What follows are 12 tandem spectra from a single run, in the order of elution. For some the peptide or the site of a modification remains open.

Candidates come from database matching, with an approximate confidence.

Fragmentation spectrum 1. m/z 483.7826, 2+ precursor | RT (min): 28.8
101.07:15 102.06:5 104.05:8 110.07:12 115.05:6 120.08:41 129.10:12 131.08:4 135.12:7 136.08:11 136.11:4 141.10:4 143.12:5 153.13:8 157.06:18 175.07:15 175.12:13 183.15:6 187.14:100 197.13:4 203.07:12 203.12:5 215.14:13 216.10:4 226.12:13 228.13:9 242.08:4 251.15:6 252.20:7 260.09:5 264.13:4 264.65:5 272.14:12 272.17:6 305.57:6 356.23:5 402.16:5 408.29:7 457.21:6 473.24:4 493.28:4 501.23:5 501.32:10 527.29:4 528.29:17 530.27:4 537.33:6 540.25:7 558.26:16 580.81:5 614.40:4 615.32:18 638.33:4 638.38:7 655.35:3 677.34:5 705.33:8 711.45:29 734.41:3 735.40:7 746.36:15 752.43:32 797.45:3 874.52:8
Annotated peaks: 153.13 y(1)+ +K[Label:13C(6)], 252.20 y(2)+ +V, 408.29 y(4)+ +GV, 537.33 y(5)+ +E, 638.38 y(6)+ +T, 752.43 y(7)+ +N, 215.14 b(2)+ +TL, 135.12 y(1)-H2O+, 136.11 y(1)-NH3+, 734.41 y(7)-H2O+, 735.40 y(7)-NH3+, 197.13 b(2)-H2O+, 187.14 a(2)+, 402.16 NTEG internal, 102.06 E immonium
Candidate peptides:
1) TLNTEGVVK[Label:13C(6)] | confident, 99%
Elemental formula: C35[13C]6H73N11O15; Calculated mass: 965.5489 Da; Error: +1.8 ppm; Bonds covered: 6 of 8; Protein: Coagulation factor XIII A chain (F13a1, Q8BH61); Order taken from the database: T1-L2, G6-V7

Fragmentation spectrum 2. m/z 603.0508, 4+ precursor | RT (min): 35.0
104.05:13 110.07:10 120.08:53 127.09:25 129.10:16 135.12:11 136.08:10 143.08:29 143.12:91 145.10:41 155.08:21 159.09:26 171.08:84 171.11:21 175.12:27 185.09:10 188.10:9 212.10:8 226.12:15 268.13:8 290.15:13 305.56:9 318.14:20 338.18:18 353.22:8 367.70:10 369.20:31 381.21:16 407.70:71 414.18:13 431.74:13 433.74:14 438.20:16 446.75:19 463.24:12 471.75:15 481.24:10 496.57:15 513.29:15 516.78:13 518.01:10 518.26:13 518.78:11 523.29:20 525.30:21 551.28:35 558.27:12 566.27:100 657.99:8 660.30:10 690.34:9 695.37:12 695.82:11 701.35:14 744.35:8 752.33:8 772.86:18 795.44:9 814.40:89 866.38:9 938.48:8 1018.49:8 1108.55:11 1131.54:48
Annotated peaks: 175.12 y(1)+ +R, 369.20 y(3)+ +GH, 701.35 y(6)+ +GM[Oxidation]K, 814.40 y(7)+ +P[Oxidation], 407.70 y(7)++, 481.24 y(8)++ +F, 1018.49 y(9)+ +G, 1131.54 y(10)+ +P[Oxidation], 566.27 y(10)++, 660.30 y(12)++ +GM, 695.82 y(13)++ +A, 744.35 y(14)++ +P, 496.57 y(14)+++, 772.86 y(15)++ +G, 558.27 y(16)+++ +K, 690.34 y(20)+++, 171.11 b(2)+ +GL, 143.12 a(2)+, 127.09 GP-CO internal, 143.08 P[Oxidation]G-CO internal, 155.08 GP internal, 171.08 P[Oxidation]G internal, 226.12 GPA internal, 318.14 P[Oxidation]GF internal, 525.30 P[Oxidation]P[Oxidation]GIK internal, 104.05 M immonium, 110.07 H immonium, 120.08 F immonium
Candidate peptides:
1) GLP[Oxidation]GP[Oxidation]P[Oxidation]GIKGPAGMP[Oxidation]GFP[Oxidation]GM[Oxidation]KGHR | likely, 75%

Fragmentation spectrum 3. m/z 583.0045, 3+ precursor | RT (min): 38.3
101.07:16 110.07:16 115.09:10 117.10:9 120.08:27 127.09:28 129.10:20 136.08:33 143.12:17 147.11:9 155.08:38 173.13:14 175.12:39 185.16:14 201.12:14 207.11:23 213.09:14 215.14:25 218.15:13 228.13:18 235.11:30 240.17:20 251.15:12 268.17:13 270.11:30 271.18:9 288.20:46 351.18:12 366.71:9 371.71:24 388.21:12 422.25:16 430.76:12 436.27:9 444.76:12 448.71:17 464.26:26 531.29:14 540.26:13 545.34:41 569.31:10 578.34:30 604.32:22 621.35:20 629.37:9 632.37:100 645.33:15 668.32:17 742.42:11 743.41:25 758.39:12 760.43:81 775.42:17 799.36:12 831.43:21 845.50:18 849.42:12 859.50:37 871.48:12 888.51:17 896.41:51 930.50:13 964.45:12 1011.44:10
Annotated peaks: 175.12 y(1)+ +R, 288.20 y(2)+ +I, 545.34 y(5)+ +GSI, 632.37 y(6)+ +S, 760.43 y(7)+ +Q, 859.50 y(8)+ +V, 351.18 b(4)+, 464.26 b(5)+ +L, 621.35 b(6)+ +R[Deamidated], 775.42 b(8)+ +PG, 388.21 b(8)++, 888.51 b(9)+ +I, 444.76 b(9)++, 271.18 y(2)-NH3+, 742.42 y(7)-H2O+, 743.41 y(7)-NH3+, 371.71 y(7)-H2O++, 604.32 b(6)-NH3+, 758.39 b(8)-NH3+, 871.48 b(9)-NH3+, 129.10 a(2)+, 436.27 a(5)+, 127.09 PG-CO internal, 155.08 PG internal, 173.13 SI-CO internal, 201.12 SI internal, 228.13 VQ internal, 251.15 HL internal, 268.17 PGI internal, 101.07 Q immonium, 110.07 H immonium
Candidate peptides:
1) VGGHLR[Deamidated]PGIVQSGSIIR | probable, 90%
Elemental formula: C76H131N25O22; Calculated mass: 1745.9901 Da; Error: +0.9 ppm; Bonds covered: 10 of 16; Protein: Basement membrane-specific heparan sulfate proteoglycan core protein (Hspg2, E9PZ16); Order taken from the database: V1-H4, P7-G8, G13-I15

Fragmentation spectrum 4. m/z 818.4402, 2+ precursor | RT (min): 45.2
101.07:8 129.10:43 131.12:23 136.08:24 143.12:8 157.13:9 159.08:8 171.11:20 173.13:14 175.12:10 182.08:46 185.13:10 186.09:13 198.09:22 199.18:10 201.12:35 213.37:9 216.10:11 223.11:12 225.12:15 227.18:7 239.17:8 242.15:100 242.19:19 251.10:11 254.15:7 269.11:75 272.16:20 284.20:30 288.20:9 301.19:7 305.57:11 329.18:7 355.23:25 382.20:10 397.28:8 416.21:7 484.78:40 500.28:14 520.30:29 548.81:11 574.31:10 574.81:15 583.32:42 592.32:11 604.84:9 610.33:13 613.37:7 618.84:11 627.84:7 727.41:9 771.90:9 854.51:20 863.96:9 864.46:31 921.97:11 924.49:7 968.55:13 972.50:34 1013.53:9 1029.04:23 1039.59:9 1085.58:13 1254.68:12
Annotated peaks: 182.08 y(1)+ +Y, 269.11 y(2)+ +S, 382.20 y(3)+ +L, 242.15 b(2)+ +LQ, 355.23 b(3)+ +L, 854.51 b(9)+, 968.55 b(10)+ +N, 484.78 b(10)++, 1039.59 b(11)+ +A, 520.30 b(11)++, 548.81 b(12)++ +G, 592.32 b(13)++ +S, 1254.68 b(14)+ +A, 627.84 b(14)++, 251.10 y(2)-H2O+, 225.12 b(2)-NH3+, 583.32 b(13)-H2O++, 618.84 b(14)-H2O++, 143.12 GL-CO internal, 157.13 AL-CO internal, 159.08 SA internal, 171.11 GL internal, 173.13 LS-CO internal, 185.13 AL internal, 186.09 NA internal, 198.09 AGS-H2O internal, 201.12 LS internal, 216.10 AGS internal, 242.19 LK internal, 254.15 SAL-H2O internal, 272.16 SAL internal, 329.18 GSAL internal, 101.07 Q immonium, 136.08 Y immonium
Candidate peptides:
1) LQLKGGSGLNAGSALSY | confident, 99%
Elemental formula: C71H118N20O24; Calculated mass: 1634.8628 Da; Error: +1.9 ppm; Bonds covered: 10 of 16; Protein: Collagen alpha-3(VI) chain (Col6a3, E9PWQ3); Order taken from the database: L1-Q2, K4-L9

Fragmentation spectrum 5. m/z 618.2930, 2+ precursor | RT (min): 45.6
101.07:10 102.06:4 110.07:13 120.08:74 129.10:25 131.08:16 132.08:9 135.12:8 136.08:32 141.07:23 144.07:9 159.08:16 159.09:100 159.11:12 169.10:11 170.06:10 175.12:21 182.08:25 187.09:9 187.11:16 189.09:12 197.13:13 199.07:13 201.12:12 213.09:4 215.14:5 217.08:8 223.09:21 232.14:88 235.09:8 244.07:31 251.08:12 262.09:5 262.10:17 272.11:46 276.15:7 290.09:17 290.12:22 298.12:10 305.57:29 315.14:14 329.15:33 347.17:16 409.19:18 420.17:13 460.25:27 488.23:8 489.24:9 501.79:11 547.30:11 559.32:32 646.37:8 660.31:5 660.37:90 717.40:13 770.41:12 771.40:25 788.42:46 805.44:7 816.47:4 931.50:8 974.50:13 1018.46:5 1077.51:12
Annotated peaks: 175.12 y(1)+ +R, 232.14 y(2)+ +G, 347.17 y(3)+ +D, 460.25 y(4)+ +I, 559.32 y(5)+ +V, 660.37 y(6)+ +T, 788.42 y(7)+ +Q, 974.50 y(8)+ +W, 1077.51 y(9)+ +C, 159.08 b(2)+ +GT, 262.09 b(3)+ +C, 770.41 y(7)-H2O+, 771.40 y(7)-NH3+, 141.07 b(2)-H2O+, 244.07 b(3)-H2O+, 131.08 a(2)+, 201.12 TV internal, 262.10 CW-CO internal, 290.09 CW internal, 315.14 WQ internal, 101.07 Q immonium, 159.09 W immonium
Candidate peptides:
1) GTCWQTVIDGR | confident, 99%
Elemental formula: C52H82N16O17S; Calculated mass: 1234.5765 Da; Error: -4.1 ppm; Bonds covered: 9 of 10; Protein: Fibrillin-1 (Fbn1, Q61554); Order taken from the database: G1-T2

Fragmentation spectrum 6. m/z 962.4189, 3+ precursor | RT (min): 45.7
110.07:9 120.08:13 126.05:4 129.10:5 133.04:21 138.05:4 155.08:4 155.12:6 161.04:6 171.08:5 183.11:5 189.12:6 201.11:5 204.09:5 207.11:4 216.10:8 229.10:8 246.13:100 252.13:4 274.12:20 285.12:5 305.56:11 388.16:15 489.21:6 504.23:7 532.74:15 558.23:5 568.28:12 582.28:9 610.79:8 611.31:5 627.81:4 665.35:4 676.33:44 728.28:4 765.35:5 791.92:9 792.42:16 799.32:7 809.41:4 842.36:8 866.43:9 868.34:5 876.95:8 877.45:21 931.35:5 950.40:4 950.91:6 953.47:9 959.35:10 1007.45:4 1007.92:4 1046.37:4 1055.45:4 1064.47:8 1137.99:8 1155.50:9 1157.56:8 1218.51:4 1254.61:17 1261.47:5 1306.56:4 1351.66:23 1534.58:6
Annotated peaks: 189.12 y(2)+ +GL, 611.31 y(6)+, 809.41 y(8)+ +PT, 866.43 y(9)+ +G, 953.47 y(10)+ +S, 1157.56 y(12)+ +GF, 1254.61 y(13)+ +P, 627.81 y(13)++, 1351.66 y(14)+ +P, 676.33 y(14)++, 1155.50 y(22)++, 1306.56 y(25)++ +NTS, 274.12 b(2)+ +C[Carbamidomethyl]I, 388.16 b(3)+ +N, 489.21 b(4)+ +T, 1534.58 b(13)+, 558.23 b(5)-H2O+, 133.04 a(1)+, 246.13 a(2)+, 155.08 PG internal, 216.10 NT internal, 252.13 PPG internal, 728.28 PGFHC[Carbamidomethyl]E internal, 110.07 H immonium, 120.08 F immonium
Candidate peptides:
1) C[Carbamidomethyl]INTSPGFHC[Carbamidomethyl]EAC[Carbamidomethyl]PPGFSGPTHEGVGL | probable, 90%
Elemental formula: C123H181N35O40S3; Calculated mass: 2884.2367 Da; Error: -0.6 ppm; Bonds covered: 12 of 26; Order taken from the database: C1-I2, P6-C13, G16-F17, P20-T21, H22-V25, G26-L27

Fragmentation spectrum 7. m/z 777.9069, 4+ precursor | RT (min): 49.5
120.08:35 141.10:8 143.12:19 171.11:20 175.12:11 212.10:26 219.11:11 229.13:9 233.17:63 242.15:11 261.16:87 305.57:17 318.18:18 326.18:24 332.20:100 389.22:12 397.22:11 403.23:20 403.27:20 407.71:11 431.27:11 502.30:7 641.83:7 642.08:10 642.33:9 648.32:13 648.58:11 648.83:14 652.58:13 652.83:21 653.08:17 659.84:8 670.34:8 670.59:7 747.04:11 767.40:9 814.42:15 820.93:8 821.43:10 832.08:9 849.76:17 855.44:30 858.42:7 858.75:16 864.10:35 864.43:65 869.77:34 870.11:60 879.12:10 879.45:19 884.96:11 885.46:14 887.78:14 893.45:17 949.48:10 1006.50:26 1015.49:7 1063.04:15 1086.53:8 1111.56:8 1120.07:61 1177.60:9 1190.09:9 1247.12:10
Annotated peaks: 175.12 y(1)+ +R, 814.42 y(6)+, 407.71 y(6)++, 1015.49 y(8)+ +NS, 1086.53 y(9)+ +A, 820.93 y(14)++, 884.96 y(15)++ +Q, 949.48 y(16)++ +E, 1006.50 y(17)++ +N, 1063.04 y(18)++ +L, 1120.07 y(19)++ +N, 747.04 y(19)+++, 869.77 y(22)+++ +PNR[Deamidated], 893.45 y(23)+++ +A, 261.16 b(2)+ +LF, 332.20 b(3)+ +A, 431.27 b(4)+ +V, 502.30 b(5)+ +A, 648.83 y(11)-H2O++, 1111.56 y(19)-NH3++, 1190.09 y(20)-NH3++, 1247.12 y(21)-NH3++, 233.17 a(2)+, 403.27 a(4)+, 143.12 AV-CO internal, 171.11 AV internal, 212.10 PN internal, 219.11 FA internal, 242.15 AVA internal, 318.18 FAV internal, 389.22 FAVA internal, 120.08 F immonium, 821.43 y(14)++ 13C, 870.11 y(22)+++ 13C, 885.46 y(15)++ 13C
Candidate peptides:
1) LFAVAPNR[Deamidated]NLNEQGLRDIANSPHELYR | likely, 75%
2) LFAVAPNRNLNEQGLRDIANSPHELYR with an M+1 precursor | unlikely, 10%
Protein: Collagen alpha-2(VI) chain (Col6a2, Q02788)

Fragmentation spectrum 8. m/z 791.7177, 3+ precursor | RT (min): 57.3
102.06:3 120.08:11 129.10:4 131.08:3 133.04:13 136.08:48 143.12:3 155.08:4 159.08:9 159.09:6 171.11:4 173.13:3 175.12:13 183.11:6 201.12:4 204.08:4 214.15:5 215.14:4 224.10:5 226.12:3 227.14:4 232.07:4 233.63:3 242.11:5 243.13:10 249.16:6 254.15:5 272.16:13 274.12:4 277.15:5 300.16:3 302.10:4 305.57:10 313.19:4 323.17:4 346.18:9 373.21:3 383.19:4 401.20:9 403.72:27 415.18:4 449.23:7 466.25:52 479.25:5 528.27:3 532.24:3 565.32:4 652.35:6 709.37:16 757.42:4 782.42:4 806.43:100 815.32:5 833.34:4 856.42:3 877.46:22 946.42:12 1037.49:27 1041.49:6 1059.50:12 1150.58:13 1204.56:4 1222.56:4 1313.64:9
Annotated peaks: 175.12 y(1)+ +R, 466.25 y(4)+ +PGH, 233.63 y(4)++, 565.32 y(5)+ +V, 652.35 y(6)+ +S, 709.37 y(7)+ +G, 806.43 y(8)+ +P, 403.72 y(8)++, 877.46 y(9)+ +A, 1037.49 y(10)+ +C[Carbamidomethyl], 1150.58 y(11)+ +L, 1313.64 y(12)+ +Y, 159.08 b(2)+ +TG, 272.16 b(3)+ +L, 401.20 b(4)+ +E, 532.24 b(5)+ +M, 833.34 b(8)+ +GDE, 946.42 b(9)+ +L, 1059.50 b(10)+ +L, 1222.56 b(11)+ +Y, 449.23 y(4)-NH3+, 254.15 b(3)-H2O+, 383.19 b(4)-H2O+, 815.32 b(8)-H2O+, 1041.49 b(10)-H2O+, 1204.56 b(11)-H2O+, 131.08 a(2)+, 373.21 a(4)+, 143.12 GL-CO internal, 155.08 PG internal, 171.11 GL internal, 204.08 C[Carbamidomethyl]A-CO internal, 215.14 LE-CO internal, 224.10 PGS-H2O internal, 226.12 APG internal, 232.07 C[Carbamidomethyl]A internal, 242.11 PGS internal, 243.13 LE internal, 249.16 LY-CO internal, 274.12 LC[Carbamidomethyl] internal, 277.15 LY internal, 300.16 GLE internal, 302.10 GDE internal, 415.18 GDEL internal, 102.06 E immonium, 133.04 C(cam) immonium, 136.08 Y immonium
Candidate peptides:
1) TGLEMGDELLYLC[Carbamidomethyl]APGSVPGHR with an M+1 precursor | confident, 99%
Elemental formula: C102H162N28O33S2; Calculated mass: 2371.1301 Da; Bonds covered: 16 of 21; Protein: Sushi domain containing 5 (Susd5, G3UW60); Order taken from the database: T1-G2, G6-E8, P19-H21

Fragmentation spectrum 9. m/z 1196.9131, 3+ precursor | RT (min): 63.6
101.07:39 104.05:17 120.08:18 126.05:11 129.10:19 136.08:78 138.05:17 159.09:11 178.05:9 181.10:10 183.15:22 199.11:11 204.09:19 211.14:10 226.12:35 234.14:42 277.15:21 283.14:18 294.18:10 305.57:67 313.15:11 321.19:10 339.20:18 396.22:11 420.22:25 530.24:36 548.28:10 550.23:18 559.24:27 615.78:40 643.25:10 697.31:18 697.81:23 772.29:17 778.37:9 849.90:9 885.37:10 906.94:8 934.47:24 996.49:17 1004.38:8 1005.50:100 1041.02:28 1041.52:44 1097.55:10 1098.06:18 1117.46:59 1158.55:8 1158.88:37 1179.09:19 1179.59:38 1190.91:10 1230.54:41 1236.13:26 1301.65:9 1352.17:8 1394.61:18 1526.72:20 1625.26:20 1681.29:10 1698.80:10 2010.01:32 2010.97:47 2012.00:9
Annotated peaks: 234.14 y(2)+ +SK, 420.22 y(3)+ +W, 548.28 y(4)+ +Q, 778.37 y(6)+ +TE, 934.47 y(7)+ +R, 1526.72 y(12)+, 1698.80 y(14)+ +TA, 849.90 y(14)++, 1005.50 y(17)++ +PTL, 1041.02 y(18)++ +A, 1097.55 y(19)++ +L, 1179.09 y(20)++ +Y, 1158.55 y(30)+++, 211.14 b(2)+ +LP, 339.20 b(3)+ +Q, 396.22 b(4)+ +G, 885.37 b(8)+, 1117.46 b(10)+ +TM, 1230.54 b(11)+ +I, 129.10 y(1)-H2O+, 996.49 y(17)-H2O++, 321.19 b(3)-H2O+, 183.15 a(2)+, 181.10 PT-H2O internal, 199.11 PT internal, 226.12 PQ internal, 277.15 IY internal, 283.14 PQG internal, 643.25 PQGC[Carbamidomethyl]AE internal, 101.07 Q immonium, 104.05 M immonium, 136.08 Y immonium, 159.09 W immonium, 1041.52 y(18)++ 13C, 1098.06 y(19)++ 13C, 1158.88 y(30)+++ 13C, 1179.59 y(20)++ 13C
Candidate peptides:
1) LPQGC[Carbamidomethyl]AEQ[Deamidated]TMIYLAPTLTASNYLDRTEQWSK with an M+2 precursor | probable, 90%
Elemental formula: C157H244N40O52S2; Calculated mass: 3585.7120 Da; Bonds covered: 17 of 30; Protein: Complement C4-B (C4b, P01029); Order taken from the database: C5-Q8, T9-M10, P15-L17, T18-A19, S20-D24, T26-E27, S30-K31

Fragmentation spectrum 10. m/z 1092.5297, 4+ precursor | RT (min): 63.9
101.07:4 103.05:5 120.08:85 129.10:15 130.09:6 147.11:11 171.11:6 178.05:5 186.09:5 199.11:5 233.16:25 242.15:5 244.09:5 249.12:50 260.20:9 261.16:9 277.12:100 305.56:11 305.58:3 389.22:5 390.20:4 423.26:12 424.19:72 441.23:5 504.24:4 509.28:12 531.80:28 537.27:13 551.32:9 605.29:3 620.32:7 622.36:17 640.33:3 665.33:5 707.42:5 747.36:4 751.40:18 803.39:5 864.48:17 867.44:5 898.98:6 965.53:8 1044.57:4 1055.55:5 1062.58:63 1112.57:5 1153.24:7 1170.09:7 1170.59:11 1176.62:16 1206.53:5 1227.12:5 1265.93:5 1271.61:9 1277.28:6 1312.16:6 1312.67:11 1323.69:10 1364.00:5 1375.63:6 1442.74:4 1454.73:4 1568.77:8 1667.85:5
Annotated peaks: 147.11 y(1)+ +K, 260.20 y(2)+ +I, 423.26 y(3)+ +Y, 551.32 y(4)+ +Q, 622.36 y(5)+ +A, 751.40 y(6)+ +E, 864.48 y(7)+ +L, 965.53 y(8)+ +T, 1062.58 y(9)+ +P, 531.80 y(9)++, 1176.62 y(10)+ +N, 1323.69 y(11)+ +F, 1454.73 y(12)+ +M, 1568.77 y(13)+ +N, 1667.85 y(14)+ +V, 1055.55 y(18)++, 1112.57 y(19)++ +N, 1170.09 y(20)++ +D, 1312.16 y(23)++ +GNL, 277.12 b(2)+ +FE, 424.19 b(3)+ +F, 537.27 b(4)+ +I, 665.33 b(5)+ +Q, 129.10 y(1)-H2O+, 130.09 y(1)-NH3+, 1044.57 y(9)-H2O+, 249.12 a(2)+, 509.28 a(4)+, 171.11 LG internal, 199.11 PT internal, 233.16 FI-CO internal, 242.15 IQ internal, 244.09 QD internal, 261.16 FI internal, 389.22 FIQ internal, 390.20 EFI internal, 441.23 PTLE internal, 504.24 FIQD internal, 640.33 PTLEAQ internal, 101.07 Q immonium, 120.08 F immonium, 1170.59 y(20)++ 13C, 1312.67 y(23)++ 13C
Candidate peptides:
1) FEFIQDESGGDKEFLGNLDNNSLKVNMFNPTLEAQYIK with an M+2 precursor | possible, 45%
2) FEFIQDESGGDKEFLGN[Deamidated]LDNNSLKVNMFNPTLEAQYIK with an M+1 precursor | unlikely, 35%
3) FEFIQDESGGDKEFLGNLDN[Deamidated]NSLKVNMFNPTLEAQYIK with an M+1 precursor | unlikely, 10%
Protein: Lactadherin (Mfge8, P21956)

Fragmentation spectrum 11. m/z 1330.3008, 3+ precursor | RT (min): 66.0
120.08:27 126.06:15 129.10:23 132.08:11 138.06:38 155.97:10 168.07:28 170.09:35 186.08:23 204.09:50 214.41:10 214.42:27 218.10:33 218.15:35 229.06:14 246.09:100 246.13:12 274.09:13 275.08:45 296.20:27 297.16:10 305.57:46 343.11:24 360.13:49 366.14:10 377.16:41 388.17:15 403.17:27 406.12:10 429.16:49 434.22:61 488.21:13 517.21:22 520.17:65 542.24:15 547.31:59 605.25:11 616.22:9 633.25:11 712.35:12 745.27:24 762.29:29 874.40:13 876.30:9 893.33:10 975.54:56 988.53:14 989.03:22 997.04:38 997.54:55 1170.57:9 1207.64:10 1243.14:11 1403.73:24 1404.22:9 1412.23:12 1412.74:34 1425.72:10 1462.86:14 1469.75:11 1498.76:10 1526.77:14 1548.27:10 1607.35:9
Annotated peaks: 218.15 y(2)+ +AK, 434.22 y(4)+ +SE, 547.31 y(5)+ +I, 997.04 y(18)++, 246.09 b(2)+ +NM, 360.13 b(3)+ +N, 520.17 b(4)+ +C[Carbamidomethyl], 633.25 b(5)+ +I, 762.29 b(6)+ +E, 893.33 b(7)+ +M, 129.10 y(1)-H2O+, 988.53 y(18)-NH3++, 229.06 b(2)-NH3+, 343.11 b(3)-NH3+, 616.22 b(5)-NH3+, 745.27 b(6)-NH3+, 876.30 b(7)-NH3+, 218.10 a(2)+, 605.25 a(5)+, 388.17 NC[Carbamidomethyl]I internal, 403.17 C[Carbamidomethyl]IE internal, 406.12 MNC[Carbamidomethyl] internal, 488.21 PGAFD internal, 517.21 NC[Carbamidomethyl]IE internal, 120.08 F immonium, 989.03 y(18)-NH3++ 13C, 997.54 y(18)++ 13C
Candidate peptides:
1) NMNC[Carbamidomethyl]IEMGGNPLENSGFEPGAFDGLKLN[Deamidated]YLRISEAK with an M+2 precursor | probable, 85%
Elemental formula: C172H268N46O57S3; Calculated mass: 3985.8649 Da; Bonds covered: 10 of 35; Protein: Biglycan (Bgn, P28653); Order taken from the database: N1-M2, G8-E18, P19-R31, S33-E34, A35-K36

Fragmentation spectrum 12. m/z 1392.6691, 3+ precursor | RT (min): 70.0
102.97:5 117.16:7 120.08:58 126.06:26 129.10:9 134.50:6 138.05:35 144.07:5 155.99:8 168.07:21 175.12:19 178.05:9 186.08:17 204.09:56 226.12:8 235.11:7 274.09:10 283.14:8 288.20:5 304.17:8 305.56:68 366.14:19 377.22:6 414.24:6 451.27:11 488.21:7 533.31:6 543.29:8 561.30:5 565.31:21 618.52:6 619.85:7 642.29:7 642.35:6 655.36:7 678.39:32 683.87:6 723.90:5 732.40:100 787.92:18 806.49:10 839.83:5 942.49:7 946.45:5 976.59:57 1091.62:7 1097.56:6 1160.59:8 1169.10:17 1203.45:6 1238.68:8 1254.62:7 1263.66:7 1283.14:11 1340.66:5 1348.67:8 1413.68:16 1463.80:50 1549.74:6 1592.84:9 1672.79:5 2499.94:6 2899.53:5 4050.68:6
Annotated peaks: 175.12 y(1)+ +R, 288.20 y(2)+ +L, 451.27 y(3)+ +Y, 565.31 y(4)+ +N, 678.39 y(5)+ +L, 806.49 y(6)+ +K, 976.59 y(8)+ +GL, 1091.62 y(9)+ +D, 1238.68 y(10)+ +F, 619.85 y(10)++, 655.36 y(11)++ +A, 683.87 y(12)++ +G, 1463.80 y(13)+ +P, 732.40 y(13)++, 1592.84 y(14)+ +E, 942.49 y(17)++ +SGF, 1169.10 y(21)++, 1254.62 y(23)++ +GN, 1283.14 y(24)++ +G, 1549.74 y(28)++, 304.17 b(3)+ +GVF, 561.30 b(6)+ +SGL, 723.90 y(13)-NH3++, 787.92 y(14)-H2O++, 1160.59 y(21)-NH3++, 543.29 b(6)-H2O+, 129.10 a(2)+, 533.31 a(6)+, 226.12 PGA internal, 235.11 FS internal, 414.24 DGLK internal, 488.21 PGAFD internal, 120.08 F immonium
Candidate peptides:
1) GVFSGLRNMNC[Carbamidomethyl]IEMGGNPLENSGFEPGAFDGLKLNYLR with an M+2 precursor | possible, 40%
2) GVFSGLRN[Deamidated]MNC[Carbamidomethyl]IEMGGNPLENSGFEPGAFDGLKLNYLR with an M+1 precursor | unlikely, 35%
3) GVFSGLRNMN[Deamidated]C[Carbamidomethyl]IEMGGNPLENSGFEPGAFDGLKLNYLR with an M+1 precursor | unlikely, 25%
Protein: Biglycan (Bgn, P28653)

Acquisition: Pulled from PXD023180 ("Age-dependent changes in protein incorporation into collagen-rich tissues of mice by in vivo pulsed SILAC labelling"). The sample was taken from Mus musculus. Sample conditions: treatment: pulsed SILAC heavy lysine diet. Enzyme: trypsin. MS2 fragmentation method: HCD.